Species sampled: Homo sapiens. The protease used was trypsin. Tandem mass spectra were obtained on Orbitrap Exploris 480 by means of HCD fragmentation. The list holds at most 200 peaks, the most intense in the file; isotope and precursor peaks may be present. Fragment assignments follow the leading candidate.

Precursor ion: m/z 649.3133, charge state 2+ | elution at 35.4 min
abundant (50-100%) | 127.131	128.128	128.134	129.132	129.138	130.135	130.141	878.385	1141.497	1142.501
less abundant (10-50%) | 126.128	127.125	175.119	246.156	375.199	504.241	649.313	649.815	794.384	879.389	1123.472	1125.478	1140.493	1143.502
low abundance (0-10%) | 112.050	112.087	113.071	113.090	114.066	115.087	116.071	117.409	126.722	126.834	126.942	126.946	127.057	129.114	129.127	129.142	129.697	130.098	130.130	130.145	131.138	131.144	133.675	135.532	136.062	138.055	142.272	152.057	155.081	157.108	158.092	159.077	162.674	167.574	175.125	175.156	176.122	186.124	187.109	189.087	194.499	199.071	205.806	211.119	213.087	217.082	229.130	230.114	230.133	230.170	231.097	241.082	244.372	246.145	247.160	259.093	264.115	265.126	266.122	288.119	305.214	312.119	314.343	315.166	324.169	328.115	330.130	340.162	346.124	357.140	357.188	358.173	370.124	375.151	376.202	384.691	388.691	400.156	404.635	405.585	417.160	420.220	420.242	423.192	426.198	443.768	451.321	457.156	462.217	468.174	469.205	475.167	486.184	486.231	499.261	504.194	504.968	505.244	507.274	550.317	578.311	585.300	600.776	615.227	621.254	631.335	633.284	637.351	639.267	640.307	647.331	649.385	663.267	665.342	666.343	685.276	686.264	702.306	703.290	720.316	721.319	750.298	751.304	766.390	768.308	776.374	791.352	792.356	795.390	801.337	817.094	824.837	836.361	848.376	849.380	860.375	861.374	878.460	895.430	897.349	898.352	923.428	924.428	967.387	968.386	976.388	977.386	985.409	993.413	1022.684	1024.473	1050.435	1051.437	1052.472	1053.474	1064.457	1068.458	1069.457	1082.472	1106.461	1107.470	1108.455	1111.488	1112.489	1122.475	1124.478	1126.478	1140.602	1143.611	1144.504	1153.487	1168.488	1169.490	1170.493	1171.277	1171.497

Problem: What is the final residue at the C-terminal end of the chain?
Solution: R, that is, arginine.

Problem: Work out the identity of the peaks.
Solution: R-NH3 immonium at 112.09 | R-NH3 immonium 13C at 113.09 | reporter at 126.13 | reporter at 127.13 | reporter at 127.13 | reporter at 128.13 | reporter at 128.13 | R immonium at 129.11 | reporter at 129.13 | reporter at 129.13 | reporter at 129.14 | reporter at 129.14 | reporter at 130.13 | reporter at 130.14 | reporter at 130.14 | reporter at 130.15 | reporter at 131.14 | reporter at 131.14 | y1-H2O at 157.11 | y1-NH3 at 158.09 | SA internal at 159.08 | y1 at 175.12 | y1 13C at 176.12 | SE-CO internal at 189.09 | SE-H2O internal at 199.07 | SE internal at 217.08 | y2-NH3 at 229.13 | y2-NH3 13C at 230.13 | EE-CO internal at 231.10 | EE-H2O internal at 241.08 | y2 at 246.16 | y2 13C at 247.16 | EE internal at 259.09 | ASE internal at 288.12 | cleaved tag at 305.21 | EEA-H2O internal at 312.12 | SEE-H2O internal at 328.12 | EEA internal at 330.13 | SEE internal at 346.12 | y3-H2O at 357.19 | y3-NH3 at 358.17 | SASE internal at 375.15 | y3 at 375.20 | y3 13C at 376.20 | ASEE internal at 417.16 | b1 at 420.24 | SEEE internal at 475.17 | y4-H2O at 486.23 | y4 at 504.24 | y4 13C at 505.24 | b2 at 507.27 | a3 at 550.32 | b3 at 578.31 | y5 at 633.28 | a4 at 637.35 | parent-H2O 2+ at 640.31 | b4-H2O at 647.33 | parent 2+ at 649.31 | parent 2+ 13C at 649.82 | b4 at 665.34 | b4 13C at 666.34 | y6-H2O at 702.31 | y6-NH3 at 703.29 | y6 at 720.32 | y6 13C at 721.32 | a5 at 766.39 | b5-H2O at 776.37 | y7 at 791.35 | y7 13C at 792.36 | b5 at 794.38 | b5 13C at 795.39 | y8-H2O at 860.38 | y8-H2O 13C at 861.37 | y8 at 878.39 | y8 13C at 879.39 | a6 at 895.43 | b6 at 923.43 | b6 13C at 924.43 | a7 at 1024.47 | b7 at 1052.47 | b7 13C at 1053.47

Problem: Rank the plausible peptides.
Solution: [TMTpro]-DSASEEEAR, 0.99